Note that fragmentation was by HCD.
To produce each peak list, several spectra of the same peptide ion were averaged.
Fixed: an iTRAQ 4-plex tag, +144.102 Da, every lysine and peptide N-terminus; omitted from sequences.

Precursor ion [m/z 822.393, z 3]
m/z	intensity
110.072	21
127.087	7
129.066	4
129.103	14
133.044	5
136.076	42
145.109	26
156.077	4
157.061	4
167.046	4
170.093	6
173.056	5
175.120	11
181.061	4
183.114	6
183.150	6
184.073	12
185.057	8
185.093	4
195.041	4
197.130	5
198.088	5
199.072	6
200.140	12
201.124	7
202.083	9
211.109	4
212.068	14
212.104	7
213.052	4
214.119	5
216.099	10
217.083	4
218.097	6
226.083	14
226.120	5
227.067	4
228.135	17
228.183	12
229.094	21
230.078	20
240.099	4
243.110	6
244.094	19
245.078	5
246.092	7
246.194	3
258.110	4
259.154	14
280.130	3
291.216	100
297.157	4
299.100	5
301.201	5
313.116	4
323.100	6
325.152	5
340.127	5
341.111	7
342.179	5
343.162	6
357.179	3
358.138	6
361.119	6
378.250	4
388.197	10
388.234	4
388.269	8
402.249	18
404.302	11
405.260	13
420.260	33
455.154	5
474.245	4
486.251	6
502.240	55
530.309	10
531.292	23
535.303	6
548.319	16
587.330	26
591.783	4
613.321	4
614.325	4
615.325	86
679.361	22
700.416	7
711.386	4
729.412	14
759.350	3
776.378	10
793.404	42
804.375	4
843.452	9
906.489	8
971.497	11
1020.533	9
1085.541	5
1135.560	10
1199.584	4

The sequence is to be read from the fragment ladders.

Given a precursor m/z of 822.393 and a charge of 3+, the neutral mass equals 2464.157 Da.

We read the y series from the C-terminus, starting from water plus a proton (19.018):
y1 291.216: +272.198 = K(+144.10)
y2 420.260: +129.044 = E
y3 548.319: +128.059 = Q
y4 679.361: +131.042 = M
y5 793.404: +114.043 = N
y6 906.489: +113.085 = L/I
y7 1020.533: +114.044 = N
y8 1135.560: +115.027 = D
From the final y ion to the whole peptide (MH+): 1329.60 = a stretch of undetermined residues

For the b series, read from the N-terminus and start from a proton (1.007):
b1 259.154: +258.147 = N with the terminal +144.10
b2 388.197: +129.043 = E
b3 502.240: +114.043 = N
b4 615.325: +113.085 = L/I
b(n) 971.497: +356.172 = a stretch of undetermined residues
b(n) 1085.541: +114.044 = N
b(n) 1199.584: +114.043 = N

Given the precursor mass, the b ion at 1199.584 and the y ion at 1135.560 break bonds that are 131.03 apart: M

That gives NENL(356.172 Da)NNMDNLNMQEK; these steps do not settle the rest. Read L as L or I.

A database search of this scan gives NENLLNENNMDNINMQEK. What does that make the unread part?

- LNE: calculated 356.170, observed 356.172
Its calculated mass is 2464.157 Da, and the precursor gives 2464.157.

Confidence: firm
Fragment assignments: 291.216 is y1 +K, 420.260 is y2 +E, 548.319 is y3 +Q, 679.361 is y4 +M, 793.404 is y5 +N, 906.489 is y6 +I, 1020.533 is y7 +N, 1135.560 is y8 +D, 259.154 is b1 +N, 388.197 is b2 +E, 502.240 is b3 +N, 615.325 is b4 +L, 971.497 is b7 +LNE, 1085.541 is b8 +N, 1199.584 is b9 +N, 402.249 is y2-H2O, 530.309 is y3-H2O, 531.292 is y3-NH3, 776.378 is y5-NH3, 711.386 is b5-NH3, 474.245 is a3, 587.330 is a4, 200.140 is internal NL-CO, 202.083 is internal DN-CO, 216.099 is internal EN-CO, 218.097 is internal NM-CO, 226.083 is internal EN-H2O, 228.135 is internal NL, 229.094 is internal NN, 230.078 is internal DN, 240.099 is internal QE-H2O, 244.094 is internal EN, 246.092 is internal NM, 258.110 is internal QE, 340.127 is internal NEN-H2O, 342.179 is internal NIN, 343.162 is internal DNI, 357.179 is internal ENL, 358.138 is internal NEN, 361.119 is internal NMD, 145.109 is cleaved tag